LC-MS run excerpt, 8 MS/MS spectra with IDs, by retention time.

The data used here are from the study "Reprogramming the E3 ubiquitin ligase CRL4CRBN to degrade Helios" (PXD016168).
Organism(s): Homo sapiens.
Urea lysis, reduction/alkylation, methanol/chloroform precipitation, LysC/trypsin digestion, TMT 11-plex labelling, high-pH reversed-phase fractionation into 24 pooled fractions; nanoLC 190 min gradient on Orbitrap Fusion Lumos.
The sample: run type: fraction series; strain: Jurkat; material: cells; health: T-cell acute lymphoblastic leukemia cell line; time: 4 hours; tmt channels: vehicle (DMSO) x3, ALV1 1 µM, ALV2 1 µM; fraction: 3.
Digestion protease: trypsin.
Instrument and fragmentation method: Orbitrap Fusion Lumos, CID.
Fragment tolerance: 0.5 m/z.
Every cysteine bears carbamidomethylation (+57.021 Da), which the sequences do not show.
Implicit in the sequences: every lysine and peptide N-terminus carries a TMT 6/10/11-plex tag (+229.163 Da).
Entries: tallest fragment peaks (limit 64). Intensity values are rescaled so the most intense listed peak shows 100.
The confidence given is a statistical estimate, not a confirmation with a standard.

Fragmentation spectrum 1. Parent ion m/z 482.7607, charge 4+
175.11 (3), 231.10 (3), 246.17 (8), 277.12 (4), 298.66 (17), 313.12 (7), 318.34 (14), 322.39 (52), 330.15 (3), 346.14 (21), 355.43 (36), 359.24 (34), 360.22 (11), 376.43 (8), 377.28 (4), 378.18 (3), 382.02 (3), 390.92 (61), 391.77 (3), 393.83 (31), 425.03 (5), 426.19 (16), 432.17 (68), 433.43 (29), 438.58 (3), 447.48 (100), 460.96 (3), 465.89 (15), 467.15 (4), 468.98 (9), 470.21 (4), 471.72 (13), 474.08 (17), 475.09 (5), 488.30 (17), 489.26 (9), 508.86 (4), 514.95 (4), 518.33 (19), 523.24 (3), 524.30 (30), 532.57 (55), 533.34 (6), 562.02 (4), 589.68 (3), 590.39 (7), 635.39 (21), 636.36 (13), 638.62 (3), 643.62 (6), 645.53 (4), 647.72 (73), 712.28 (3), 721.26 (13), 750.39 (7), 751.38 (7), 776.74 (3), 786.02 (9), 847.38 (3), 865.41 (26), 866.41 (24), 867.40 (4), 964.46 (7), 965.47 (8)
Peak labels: 175.11 -> y1 +R, 246.17 -> y2 +A, 359.24 -> y3 +L, 488.30 -> y4 +E, 635.39 -> y5 +F, 318.34 -> y5++, 750.39 -> y6 +D, 865.41 -> y7 +N(deam), 433.43 -> y7++, 518.33 -> y9++ +AV, 390.92 -> b5++, 447.48 -> b6++ +L, 532.57 -> b8++ +AV, 355.43 -> b8+++, 393.83 -> b9+++ +N(deam), 647.72 -> b10++ +D, 432.17 -> b10+++, 721.26 -> b11++ +F, 524.30 -> b12+++ +E, 322.39 -> b4++ or b7+++, 426.19 -> b2-NH3 or b10-H2O+++, 360.22 -> y3 iso1
Peptide call: RGEAHLAVN(deam)DFELAR [90%]
Organism: Homo sapiens

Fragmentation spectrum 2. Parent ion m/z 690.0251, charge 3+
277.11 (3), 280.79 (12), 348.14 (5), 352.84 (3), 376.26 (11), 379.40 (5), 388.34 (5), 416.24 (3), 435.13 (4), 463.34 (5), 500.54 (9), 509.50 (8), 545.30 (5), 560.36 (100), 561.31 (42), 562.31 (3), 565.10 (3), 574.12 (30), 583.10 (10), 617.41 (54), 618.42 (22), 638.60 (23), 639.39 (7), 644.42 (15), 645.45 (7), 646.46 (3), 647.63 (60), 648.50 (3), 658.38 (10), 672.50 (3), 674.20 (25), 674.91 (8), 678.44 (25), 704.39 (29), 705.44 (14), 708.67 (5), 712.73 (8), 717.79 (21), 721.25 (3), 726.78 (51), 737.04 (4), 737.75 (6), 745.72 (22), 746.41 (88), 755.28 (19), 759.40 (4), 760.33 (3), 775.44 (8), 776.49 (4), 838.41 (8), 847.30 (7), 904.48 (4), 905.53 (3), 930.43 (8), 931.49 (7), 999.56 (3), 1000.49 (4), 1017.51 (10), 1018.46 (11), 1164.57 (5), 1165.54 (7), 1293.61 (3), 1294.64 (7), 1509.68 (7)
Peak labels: 376.26 -> y1 +K, 463.34 -> y2 +S, 560.36 -> y3 +P, 280.79 -> y3++, 617.41 -> y4 +G, 704.39 -> y5 +S, 352.84 -> y5++, 775.44 -> y6 +A, 904.48 -> y7 +E, 712.73 -> y12++, 416.24 -> b2 +SV, 545.30 -> b3 +E, 644.42 -> b4 +V, 759.40 -> b5 +D, 930.43 -> b7 +GN, 1017.51 -> b8 +S, 509.50 -> b8++, 1164.57 -> b9 +F, 583.10 -> b9++, 1293.61 -> b10 +E, 647.63 -> b10++, 726.78 -> b12++ +AS, 755.28 -> b13++ +G, 999.56 -> b8-H2O, 1000.49 -> b8-NH3, 500.54 -> b8-H2O++, 638.60 -> b10-H2O++, 717.79 -> b12-H2O++ or b12-NH3++, 561.31 -> y3 iso1, 618.42 -> y4 iso1, 645.45 -> b4 iso1, 705.44 -> y5 iso1, 776.49 -> y6 iso1, 905.53 -> y7 iso1
Peptide call: SVEVDGNSFEASGPSK [99%]
Organism: Homo sapiens

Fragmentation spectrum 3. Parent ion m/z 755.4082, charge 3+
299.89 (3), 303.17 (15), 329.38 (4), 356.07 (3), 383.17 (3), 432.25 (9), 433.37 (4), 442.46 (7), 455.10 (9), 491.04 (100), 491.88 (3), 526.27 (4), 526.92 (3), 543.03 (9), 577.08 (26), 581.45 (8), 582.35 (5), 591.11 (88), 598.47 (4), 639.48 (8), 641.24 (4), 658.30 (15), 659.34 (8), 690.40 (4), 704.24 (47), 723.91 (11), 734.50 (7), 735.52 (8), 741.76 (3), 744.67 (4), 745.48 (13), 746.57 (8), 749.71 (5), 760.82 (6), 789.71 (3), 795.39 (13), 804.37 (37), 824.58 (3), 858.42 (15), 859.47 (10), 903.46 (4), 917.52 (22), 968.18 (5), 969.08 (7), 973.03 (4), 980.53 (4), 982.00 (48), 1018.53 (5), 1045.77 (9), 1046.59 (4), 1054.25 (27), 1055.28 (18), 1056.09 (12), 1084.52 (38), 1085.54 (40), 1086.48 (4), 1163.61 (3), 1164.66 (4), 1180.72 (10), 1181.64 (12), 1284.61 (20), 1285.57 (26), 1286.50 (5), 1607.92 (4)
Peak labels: 303.17 -> y2 +QR, 432.25 -> y3 +E, 658.30 -> y5 +PE, 745.48 -> y6 +S, 858.42 -> y7 +L, 1084.52 -> y9 +PE, 543.03 -> y9++, 1284.61 -> y11 +AE, 329.38 -> b1 +V, 442.46 -> b2 +L, 598.47 -> b3 +R, 299.89 -> b3++, 980.53 -> b7, 491.04 -> b7++, 526.27 -> b8++ +A, 1180.72 -> b9 +E, 591.11 -> b9++, 639.48 -> b10++ +P, 704.24 -> b11++ +E, 804.37 -> b13++ +LS, 982.00 -> b16++ +PEE, 1045.77 -> b17++ +Q, 641.24 -> y5-NH3, 581.45 -> b3-NH3, 734.50 -> b5-H2O, 735.52 -> b5-NH3, 795.39 -> b13-NH3++ or b13-H2O++, 659.34 -> y5 iso1, 746.57 -> y6 iso1, 859.47 -> y7 iso1
Peptide call: VLRPGLDAEPELSPEEQR [99%]
Organism: Homo sapiens

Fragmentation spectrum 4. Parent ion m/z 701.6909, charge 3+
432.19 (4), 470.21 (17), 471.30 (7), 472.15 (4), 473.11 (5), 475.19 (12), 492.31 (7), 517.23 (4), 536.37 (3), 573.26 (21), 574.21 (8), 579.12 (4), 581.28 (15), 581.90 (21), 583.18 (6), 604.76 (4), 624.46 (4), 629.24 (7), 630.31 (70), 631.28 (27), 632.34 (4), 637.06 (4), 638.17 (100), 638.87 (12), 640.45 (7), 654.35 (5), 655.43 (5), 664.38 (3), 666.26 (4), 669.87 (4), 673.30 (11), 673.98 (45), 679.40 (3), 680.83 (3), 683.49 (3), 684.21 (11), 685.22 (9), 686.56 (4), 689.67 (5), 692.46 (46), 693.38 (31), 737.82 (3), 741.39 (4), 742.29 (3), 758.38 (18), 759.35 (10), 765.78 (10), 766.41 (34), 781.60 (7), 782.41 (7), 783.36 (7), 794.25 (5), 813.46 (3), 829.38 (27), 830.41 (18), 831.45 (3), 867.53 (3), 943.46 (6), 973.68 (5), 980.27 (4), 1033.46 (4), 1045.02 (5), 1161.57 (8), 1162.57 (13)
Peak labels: 573.26 -> y5, 630.31 -> y6 +G, 758.38 -> y7 +Q, 829.38 -> y8 +A, 692.46 -> b4, 1033.46 -> b7 +PDE, 1161.57 -> b8 +Q, 581.28 -> b8++, 638.17 -> b9++ +I, 673.30 -> b10++ +A, 765.78 -> b12++ +QG, 574.21 -> y5 iso1, 631.28 -> y6 iso1, 759.35 -> y7 iso1, 830.41 -> y8 iso1
Peptide call: VSYIPDEQIAQGPEN(deam)GR [90%]
Organism: Homo sapiens

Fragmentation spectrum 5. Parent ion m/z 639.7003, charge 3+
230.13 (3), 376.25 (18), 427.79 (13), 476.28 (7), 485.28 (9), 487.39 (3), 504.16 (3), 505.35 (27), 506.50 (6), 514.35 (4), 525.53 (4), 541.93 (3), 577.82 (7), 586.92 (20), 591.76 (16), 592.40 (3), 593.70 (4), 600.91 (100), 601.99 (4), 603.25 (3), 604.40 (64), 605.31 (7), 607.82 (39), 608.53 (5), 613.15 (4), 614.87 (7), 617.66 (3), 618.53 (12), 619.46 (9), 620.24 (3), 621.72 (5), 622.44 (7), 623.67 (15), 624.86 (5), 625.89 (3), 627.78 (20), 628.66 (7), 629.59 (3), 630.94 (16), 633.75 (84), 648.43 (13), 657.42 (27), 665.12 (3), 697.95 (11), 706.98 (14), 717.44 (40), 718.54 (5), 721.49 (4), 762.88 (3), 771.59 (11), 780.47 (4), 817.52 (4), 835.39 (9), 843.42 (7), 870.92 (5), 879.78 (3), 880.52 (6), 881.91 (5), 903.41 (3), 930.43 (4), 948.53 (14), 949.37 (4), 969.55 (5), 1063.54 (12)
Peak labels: 376.25 -> y1 +K, 505.35 -> y2 +E, 604.40 -> y3 +V, 717.44 -> y4 +I, 427.79 -> y5++ +H, 969.55 -> y6 +N(deam), 485.28 -> y6++, 541.93 -> y7++ +L, 780.47 -> y12++, 514.35 -> b3 +QGV, 835.39 -> b6 +FSS, 948.53 -> b7 +L, 1063.54 -> b8 +N(deam), 600.91 -> b9++ +H, 657.42 -> b10++ +I, 706.98 -> b11++ +V, 487.39 -> y2-H2O, 591.76 -> b9-H2O++, 648.43 -> b10-H2O++, 697.95 -> b11-H2O++, 771.59 -> b12++ or y12-H2O++, 633.75 -> precursor-H2O+++, 506.50 -> y2 iso1, 605.31 -> y3 iso1, 718.54 -> y4 iso1, 949.37 -> b7 iso1
Peptide call: QGVFSSLN(deam)HIVEK [99%]
Organism: Homo sapiens

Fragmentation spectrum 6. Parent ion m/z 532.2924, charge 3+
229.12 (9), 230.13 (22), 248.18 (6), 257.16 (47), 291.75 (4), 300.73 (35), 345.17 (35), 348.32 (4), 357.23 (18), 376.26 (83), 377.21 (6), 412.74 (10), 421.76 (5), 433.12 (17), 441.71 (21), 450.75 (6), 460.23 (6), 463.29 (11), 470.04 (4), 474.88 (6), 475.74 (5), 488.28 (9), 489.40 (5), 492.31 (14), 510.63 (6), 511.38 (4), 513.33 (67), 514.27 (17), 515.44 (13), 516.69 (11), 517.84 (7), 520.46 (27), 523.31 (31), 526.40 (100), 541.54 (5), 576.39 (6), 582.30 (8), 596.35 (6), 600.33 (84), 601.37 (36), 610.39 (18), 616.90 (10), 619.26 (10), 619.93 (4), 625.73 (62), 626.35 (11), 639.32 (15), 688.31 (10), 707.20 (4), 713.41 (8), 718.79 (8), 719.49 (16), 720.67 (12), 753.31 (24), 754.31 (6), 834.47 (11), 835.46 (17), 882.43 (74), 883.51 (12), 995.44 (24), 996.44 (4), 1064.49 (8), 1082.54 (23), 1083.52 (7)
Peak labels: 376.26 -> y1 +K, 513.33 -> y2 +H, 257.16 -> y2++, 600.33 -> y3 +S, 300.73 -> y3++, 713.41 -> y4 +L, 357.23 -> y4++, 421.76 -> y5++ +E, 625.73 -> y8++ +FFN, 345.17 -> b1 +N(deam), 492.31 -> b2 +F, 639.32 -> b3 +F, 753.31 -> b4 +N, 882.43 -> b5 +E, 441.71 -> b5++, 995.44 -> b6 +L, 1082.54 -> b7 +S, 610.39 -> b8++ +H, 582.30 -> y3-H2O, 348.32 -> y4-H2O++, 412.74 -> y5-H2O++, 616.90 -> y8-H2O++, 1064.49 -> b7-H2O, 526.40 -> precursor-H2O+++, 514.27 -> y2 iso1, 601.37 -> y3 iso1, 754.31 -> b4 iso1, 883.51 -> b5 iso1, 996.44 -> b6 iso1, 1083.52 -> b7 iso1
Peptide call: N(deam)FFNELSHK [99%]
Organism: Homo sapiens

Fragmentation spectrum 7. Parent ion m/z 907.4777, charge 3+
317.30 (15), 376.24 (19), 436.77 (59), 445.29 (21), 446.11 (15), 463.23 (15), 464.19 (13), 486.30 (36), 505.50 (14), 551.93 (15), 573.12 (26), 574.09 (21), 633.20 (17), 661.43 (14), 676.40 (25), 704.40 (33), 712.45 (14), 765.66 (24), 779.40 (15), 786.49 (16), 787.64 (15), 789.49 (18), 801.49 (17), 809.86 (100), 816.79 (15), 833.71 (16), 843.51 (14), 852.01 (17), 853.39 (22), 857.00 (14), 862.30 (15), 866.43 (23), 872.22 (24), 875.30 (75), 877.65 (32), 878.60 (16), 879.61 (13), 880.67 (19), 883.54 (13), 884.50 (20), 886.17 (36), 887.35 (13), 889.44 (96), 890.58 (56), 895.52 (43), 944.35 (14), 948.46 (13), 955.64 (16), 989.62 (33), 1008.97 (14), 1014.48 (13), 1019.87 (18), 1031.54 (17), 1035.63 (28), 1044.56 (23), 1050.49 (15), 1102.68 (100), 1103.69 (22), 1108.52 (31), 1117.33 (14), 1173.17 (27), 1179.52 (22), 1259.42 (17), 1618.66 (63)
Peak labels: 376.24 -> y1 +K, 317.30 -> y3++ +QE, 704.40 -> y4 +A, 948.46 -> y6 +DE, 1618.66 -> y12, 809.86 -> y12++, 866.43 -> y13++ +L, 676.40 -> b4, 789.49 -> b5 +L, 989.62 -> b7 +TV, 1102.68 -> b8 +L, 551.93 -> b8++, 779.40 -> b12++, 843.51 -> b13++ +Q, 944.35 -> b15++ +SD, 1008.97 -> b16++ +E, 1044.56 -> b17++ +A, 1108.52 -> b18++ +Q, 1173.17 -> b19++ +E, 1035.63 -> y7 or b17-H2O++, 1103.69 -> b8 iso1
Peptide call: D(-h2o)HIVLTVLPDQDQSDEAQEK [85%]
Organism: Homo sapiens

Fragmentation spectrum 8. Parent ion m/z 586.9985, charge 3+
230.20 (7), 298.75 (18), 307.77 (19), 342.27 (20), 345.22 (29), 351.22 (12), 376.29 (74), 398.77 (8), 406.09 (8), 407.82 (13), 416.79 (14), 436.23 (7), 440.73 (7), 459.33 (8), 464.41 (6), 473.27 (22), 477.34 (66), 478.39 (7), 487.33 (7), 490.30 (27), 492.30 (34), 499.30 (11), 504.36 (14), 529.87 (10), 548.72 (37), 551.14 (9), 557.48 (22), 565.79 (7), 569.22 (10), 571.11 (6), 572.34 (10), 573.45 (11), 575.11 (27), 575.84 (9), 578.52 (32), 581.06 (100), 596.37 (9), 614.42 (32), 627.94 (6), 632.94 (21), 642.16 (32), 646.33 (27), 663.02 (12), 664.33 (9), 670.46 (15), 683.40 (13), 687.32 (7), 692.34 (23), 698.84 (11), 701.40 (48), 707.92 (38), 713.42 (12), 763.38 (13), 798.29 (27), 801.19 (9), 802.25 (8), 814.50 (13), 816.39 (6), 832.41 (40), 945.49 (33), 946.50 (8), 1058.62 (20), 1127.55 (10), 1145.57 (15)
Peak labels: 376.29 -> y1 +K, 477.34 -> y2 +T, 614.42 -> y3 +H, 307.77 -> y3++, 701.40 -> y4 +S, 351.22 -> y4++, 814.50 -> y5 +L, 557.48 -> y7++ +WL, 707.92 -> y10++ +TAE, 345.22 -> b1 +N(deam), 646.33 -> b4 +TAE, 832.41 -> b5 +W, 416.79 -> b5++, 945.49 -> b6 +L, 473.27 -> b6++, 1058.62 -> b7 +L, 529.87 -> b7++, 1145.57 -> b8 +S, 573.45 -> b8++, 642.16 -> b9++ +H, 692.34 -> b10++ +T, 459.33 -> y2-H2O, 596.37 -> y3-H2O, 398.77 -> y5-H2O++, 499.30 -> b3-H2O, 632.94 -> b9-H2O++, 407.82 -> y5++ or b5-H2O++, 683.40 -> y4-H2O or b10-H2O++, 581.06 -> precursor-H2O+++, 478.39 -> y2 iso1, 946.50 -> b6 iso1
Peptide call: N(deam)TAEWLLSHTK [99%]
Organism: Homo sapiens